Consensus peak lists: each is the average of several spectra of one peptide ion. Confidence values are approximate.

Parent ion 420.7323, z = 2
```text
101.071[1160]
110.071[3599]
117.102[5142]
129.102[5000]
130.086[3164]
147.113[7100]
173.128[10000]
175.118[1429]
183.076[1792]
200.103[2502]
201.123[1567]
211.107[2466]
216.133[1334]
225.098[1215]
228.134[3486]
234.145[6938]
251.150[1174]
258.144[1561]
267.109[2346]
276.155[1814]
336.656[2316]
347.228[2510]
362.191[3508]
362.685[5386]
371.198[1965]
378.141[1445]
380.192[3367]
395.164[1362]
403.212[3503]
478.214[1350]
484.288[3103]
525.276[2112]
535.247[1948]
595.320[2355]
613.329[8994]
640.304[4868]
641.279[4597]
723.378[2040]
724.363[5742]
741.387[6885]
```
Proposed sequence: VQEHLSK (99%)
Theoretical neutral mass: 839.4501 Da
Bonds covered: 6 of 6
Order taken from the database: none
Ion assignments:
101.071	immonium Q
110.071	immonium H
129.102	y1-H2O
130.086	y1-NH3
147.113	y1
173.128	internal LS-CO
201.123	internal LS
211.107	b2-NH3
216.133	y2-H2O
228.134	b2
234.145	y2
251.150	internal HL
267.109	internal EH
347.228	y3
362.191	y6-H2O++
362.685	y6-NH3++
371.198	y6++
380.192	internal EHL
395.164	internal QEH
484.288	y4
595.320	y5-H2O
613.329	y5
723.378	y6-H2O
724.363	y6-NH3
741.387	y6

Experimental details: Derived from Escherichia coli. Ions fragmented via HCD.